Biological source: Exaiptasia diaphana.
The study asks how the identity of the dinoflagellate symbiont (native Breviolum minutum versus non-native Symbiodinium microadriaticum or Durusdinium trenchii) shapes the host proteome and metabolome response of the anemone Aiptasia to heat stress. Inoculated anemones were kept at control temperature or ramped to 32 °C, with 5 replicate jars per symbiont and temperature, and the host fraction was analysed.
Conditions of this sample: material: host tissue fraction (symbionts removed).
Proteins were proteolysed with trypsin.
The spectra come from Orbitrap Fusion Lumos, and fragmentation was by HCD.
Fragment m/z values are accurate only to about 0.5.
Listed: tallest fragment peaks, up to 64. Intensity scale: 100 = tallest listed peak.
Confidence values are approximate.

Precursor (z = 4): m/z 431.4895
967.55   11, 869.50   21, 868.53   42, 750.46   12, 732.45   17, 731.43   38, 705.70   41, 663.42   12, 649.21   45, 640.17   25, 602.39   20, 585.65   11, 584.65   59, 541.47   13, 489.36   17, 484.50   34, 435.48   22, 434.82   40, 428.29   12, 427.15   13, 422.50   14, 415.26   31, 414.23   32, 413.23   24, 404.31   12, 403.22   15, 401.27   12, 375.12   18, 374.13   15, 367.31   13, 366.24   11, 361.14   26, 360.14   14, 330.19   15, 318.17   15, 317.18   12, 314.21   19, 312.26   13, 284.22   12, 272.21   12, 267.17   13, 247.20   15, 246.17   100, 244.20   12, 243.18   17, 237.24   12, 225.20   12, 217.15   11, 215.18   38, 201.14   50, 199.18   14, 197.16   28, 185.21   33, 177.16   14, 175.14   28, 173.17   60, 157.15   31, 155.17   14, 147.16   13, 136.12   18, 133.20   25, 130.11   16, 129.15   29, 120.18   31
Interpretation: IAELESLVHELKDAR
ID confidence: 0.99
Competing matches: none in contention
Elemental formula: C75H127N21O25
Calculated monoisotopic mass: 1721.9312 Da
Precursor mass error: -1.3 ppm
Share of listed intensity explained: 43%
Bond coverage: 12 of 14
Peak labels:
967.55   11 <y8>, 869.50   21 <y7 isotope>, 868.53   42 <y7>, 750.46   12 <?>, 732.45   17 <y6 isotope>, 731.43   38 <y6>, 705.70   41 <y12 2+>, 663.42   12 <?>, 649.21   45 <y11 2+>, 640.17   25 <?>, 602.39   20 <y5>, 585.65   11 <?>, 584.65   59 <y10 2+>, 541.47   13 <?>, 489.36   17 <y4>, 484.50   34 <y8 2+>, 435.48   22 <?>, 434.82   40 <y7 2+>, 428.29   12 <?>, 427.15   13 <?>, 422.50   14 <?>, 415.26   31 <?>, 414.23   32 <?>, 413.23   24 <?>, 404.31   12 <?>, 403.22   15 <?>, 401.27   12 <?>, 375.12   18 <?>, 374.13   15 <?>, 367.31   13 <?>, 366.24   11 <y6 2+>, 361.14   26 <y3>, 360.14   14 <?>, 330.19   15 <?>, 318.17   15 <?>, 317.18   12 <?>, 314.21   19 <b3>, 312.26   13 <?>, 284.22   12 <?>, 272.21   12 <?>, 267.17   13 <?>, 247.20   15 <?>, 246.17   100 <y2>, 244.20   12 <?>, 243.18   17 <?>, 237.24   12 <?>, 225.20   12 <?>, 217.15   11 <?>, 215.18   38 <?>, 201.14   50 <?>, 199.18   14 <?>, 197.16   28 <?>, 185.21   33 <b2>, 177.16   14 <?>, 175.14   28 <y1>, 173.17   60 <?>, 157.15   31 <a2 or y1-H2O>, 155.17   14 <?>, 147.16   13 <?>, 136.12   18 <?>, 133.20   25 <?>, 130.11   16 <?>, 129.15   29 <?>, 120.18   31 <?>